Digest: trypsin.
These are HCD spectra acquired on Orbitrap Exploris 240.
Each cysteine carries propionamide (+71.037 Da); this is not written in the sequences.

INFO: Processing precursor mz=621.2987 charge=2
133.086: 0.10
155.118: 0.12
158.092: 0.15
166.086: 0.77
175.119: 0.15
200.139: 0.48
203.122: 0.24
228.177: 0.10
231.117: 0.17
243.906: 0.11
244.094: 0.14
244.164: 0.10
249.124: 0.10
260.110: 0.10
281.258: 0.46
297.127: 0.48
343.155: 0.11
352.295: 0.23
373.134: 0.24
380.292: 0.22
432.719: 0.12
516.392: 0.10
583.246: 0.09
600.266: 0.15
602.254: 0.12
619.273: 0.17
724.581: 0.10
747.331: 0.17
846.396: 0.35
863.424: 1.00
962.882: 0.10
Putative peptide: NIDQEFVVMF, probability 0.99
PTMs: none
Elemental formula: C57H84N12O17S
Precursor error: +2.4 ppm
Cleavages seen: 6 of 9
Fragment ions:
166.086 → y1
297.127 → y2
343.155 → b3
600.266 → b5
747.331 → b6
846.396 → b7
583.246 → b5-17
200.139 → a2
373.134 → DQE internal